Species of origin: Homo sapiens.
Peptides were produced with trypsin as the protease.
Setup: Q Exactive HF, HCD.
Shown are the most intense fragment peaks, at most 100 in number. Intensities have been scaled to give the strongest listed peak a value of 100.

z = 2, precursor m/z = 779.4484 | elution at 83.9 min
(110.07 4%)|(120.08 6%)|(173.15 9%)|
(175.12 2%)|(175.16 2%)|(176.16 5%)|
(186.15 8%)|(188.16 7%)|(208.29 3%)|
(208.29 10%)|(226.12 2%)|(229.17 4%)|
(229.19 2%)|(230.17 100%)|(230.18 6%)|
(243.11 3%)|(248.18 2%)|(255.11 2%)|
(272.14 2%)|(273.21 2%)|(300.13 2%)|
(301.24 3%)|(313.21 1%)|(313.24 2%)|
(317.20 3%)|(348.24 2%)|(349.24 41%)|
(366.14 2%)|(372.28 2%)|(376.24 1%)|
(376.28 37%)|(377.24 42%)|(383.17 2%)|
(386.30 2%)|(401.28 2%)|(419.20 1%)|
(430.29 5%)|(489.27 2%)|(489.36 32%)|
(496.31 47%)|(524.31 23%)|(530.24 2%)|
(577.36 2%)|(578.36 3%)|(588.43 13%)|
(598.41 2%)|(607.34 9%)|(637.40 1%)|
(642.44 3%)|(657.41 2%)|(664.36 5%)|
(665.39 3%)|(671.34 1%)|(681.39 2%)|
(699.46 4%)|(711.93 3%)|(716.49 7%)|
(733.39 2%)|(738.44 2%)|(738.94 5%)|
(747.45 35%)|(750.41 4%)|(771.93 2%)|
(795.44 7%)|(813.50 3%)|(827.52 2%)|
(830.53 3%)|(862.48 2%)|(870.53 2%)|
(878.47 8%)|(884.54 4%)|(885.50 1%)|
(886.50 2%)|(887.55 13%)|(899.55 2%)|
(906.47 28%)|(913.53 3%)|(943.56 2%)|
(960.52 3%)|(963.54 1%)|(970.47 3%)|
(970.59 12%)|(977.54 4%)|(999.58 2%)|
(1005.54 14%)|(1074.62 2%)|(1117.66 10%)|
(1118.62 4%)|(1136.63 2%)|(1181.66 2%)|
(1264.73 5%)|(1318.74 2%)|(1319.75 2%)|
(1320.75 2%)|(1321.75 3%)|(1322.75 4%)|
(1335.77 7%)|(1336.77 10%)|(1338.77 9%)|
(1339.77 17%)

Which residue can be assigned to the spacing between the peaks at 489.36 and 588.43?
Here the gap is 99.07, a match for valine (V) with its residue mass of 99.07.

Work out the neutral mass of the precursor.
1556.882 Da, found by subtracting 1.00728 from the m/z and multiplying the difference by 2.

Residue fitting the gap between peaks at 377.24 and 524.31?
Gap 147.07: phenylalanine (F), residue mass 147.07.

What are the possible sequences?
[TMT6plex]-FFM[Oxidation]GNQVLK[TMT6plex]
Estimated confidence: 99%

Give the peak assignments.
cleaved tag: 230.17
a2: 496.31
b1: 377.24
a1: 349.24
y1: 376.28
parent-CH4SO^2: 747.45
y2: 489.36
b6-CH4SO: 906.47
b2: 524.31
b7-CH4SO: 1005.54
y6: 887.55
y3: 588.43
y7-CH4SO: 970.59
y8-CH4SO: 1117.66
b3-CH4SO: 607.34
y4: 716.49
imm(F): 120.08
b4-CH4SO: 664.36
y4-NH3: 699.46
b8-CH4SO: 1118.62
y5-NH3: 813.50
b6: 970.47
y5: 830.53
int. GNQ: 300.13
y6-NH3: 870.53
y8: 1181.66
b3: 671.34